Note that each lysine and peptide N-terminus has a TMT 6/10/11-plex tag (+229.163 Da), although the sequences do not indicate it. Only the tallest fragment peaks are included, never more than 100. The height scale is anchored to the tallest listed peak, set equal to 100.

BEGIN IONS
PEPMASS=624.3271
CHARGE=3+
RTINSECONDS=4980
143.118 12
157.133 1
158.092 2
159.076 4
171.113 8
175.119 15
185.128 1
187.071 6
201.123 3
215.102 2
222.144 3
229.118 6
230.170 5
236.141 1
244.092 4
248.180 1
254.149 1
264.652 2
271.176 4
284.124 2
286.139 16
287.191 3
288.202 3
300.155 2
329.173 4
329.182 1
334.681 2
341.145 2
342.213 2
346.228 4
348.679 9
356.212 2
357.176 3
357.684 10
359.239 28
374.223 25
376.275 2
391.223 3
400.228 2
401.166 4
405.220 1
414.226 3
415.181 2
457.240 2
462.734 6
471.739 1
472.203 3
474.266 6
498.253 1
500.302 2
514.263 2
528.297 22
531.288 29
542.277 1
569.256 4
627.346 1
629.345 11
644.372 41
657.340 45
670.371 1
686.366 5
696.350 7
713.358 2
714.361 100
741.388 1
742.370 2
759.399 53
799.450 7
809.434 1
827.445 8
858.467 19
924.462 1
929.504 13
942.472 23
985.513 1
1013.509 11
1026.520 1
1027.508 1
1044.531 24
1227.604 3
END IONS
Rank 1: GSPGEGIDAVDLGDALR [high, 99%]
Formula: C76[13C]4H132N21[15N]O29
Calculated mass: 1869.9635 Da
Share of listed intensity explained: 91%
Bond coverage: 15 of 16
Residues the ladder does not order: P3-G4
Fragment matches: internal GI-CO 143.12, internal AL-CO 157.13, y1-NH3 158.09, internal GE-CO 159.08, internal GI 171.11, y1 175.12, internal AL 185.13, internal GE 187.07, internal ID-CO 201.12, internal VD 215.10, internal ID 229.12, tag ion 230.17, internal GEG 244.09, y2-NH3 271.18, internal PGE 284.12, internal GID 286.14, b1 287.19, y2 288.20, internal EGI 300.16, internal PGEG 341.15, y3-NH3 342.21, a2 346.23, b2-H2O 356.21, internal GEGI 357.18, y3 359.24, b2 374.22, internal DAVD 401.17, internal EGID 415.18, y4-NH3 457.24, y4 474.27, a4 500.30, y5-NH3 514.26, b4 528.30, y5 531.29, internal PGEGID 569.26, y6-NH3 627.35, a5 629.35, y6 644.37, b5 657.34, a6 686.37, b6-H2O 696.35, b6 714.36, y7-H2O 741.39, y7-NH3 742.37, y7 759.40, a7 799.45, b7-H2O 809.43, b7 827.45, y8 858.47, b8-H2O 924.46, y9 929.50, b8 942.47, a9 985.51, b9 1013.51, y10-H2O 1026.52, y10-NH3 1027.51, y10 1044.53, b11 1227.60

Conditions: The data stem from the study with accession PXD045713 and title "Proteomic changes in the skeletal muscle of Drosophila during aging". Derived from Drosophila melanogaster. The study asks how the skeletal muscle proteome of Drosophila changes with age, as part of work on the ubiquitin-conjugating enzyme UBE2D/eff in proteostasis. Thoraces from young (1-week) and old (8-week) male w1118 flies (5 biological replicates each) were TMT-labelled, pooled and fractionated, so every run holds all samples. Recorded for this sample: run type: fraction series; strain: w1118; material: thorax (skeletal muscle), male; mixed conditions: age 1 week and 8 weeks; fraction: 3. For digestion, trypsin was used. Note that the data were acquired on Orbitrap Fusion with HCD fragmentation.